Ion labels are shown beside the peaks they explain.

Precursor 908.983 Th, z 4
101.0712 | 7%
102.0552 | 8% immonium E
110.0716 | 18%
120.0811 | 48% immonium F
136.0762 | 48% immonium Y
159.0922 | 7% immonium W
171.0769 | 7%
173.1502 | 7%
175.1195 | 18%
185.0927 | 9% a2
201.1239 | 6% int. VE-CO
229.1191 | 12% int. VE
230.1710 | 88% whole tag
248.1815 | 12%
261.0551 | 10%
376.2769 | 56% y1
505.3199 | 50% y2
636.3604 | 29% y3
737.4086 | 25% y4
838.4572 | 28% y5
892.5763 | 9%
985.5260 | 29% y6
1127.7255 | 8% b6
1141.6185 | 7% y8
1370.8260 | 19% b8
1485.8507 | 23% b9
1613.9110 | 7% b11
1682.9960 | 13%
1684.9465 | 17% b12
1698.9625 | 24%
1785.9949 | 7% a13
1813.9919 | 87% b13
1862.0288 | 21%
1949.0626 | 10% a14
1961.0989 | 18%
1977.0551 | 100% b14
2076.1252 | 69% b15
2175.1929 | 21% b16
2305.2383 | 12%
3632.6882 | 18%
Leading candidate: DPSK[TMT6plex]IK[TMT6plex]WGDAGAEYVVESTGVFTTMEK[TMT6plex] 0.99
Theoretical neutral mass: 3631.9052 Da
Species: Homo sapiens
Residues whose order the peaks leave open: D1-K6, W7-G8, A10-G11, E17-T19, G20-V21

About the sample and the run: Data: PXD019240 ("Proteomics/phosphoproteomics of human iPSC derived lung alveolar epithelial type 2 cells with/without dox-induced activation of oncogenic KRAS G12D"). Taxonomy: Homo sapiens. The proteins were cleaved with trypsin. Spectra from Q Exactive HF-X. Processing: isotope clusters collapsed and converted to charge 1; other peaks left as measured.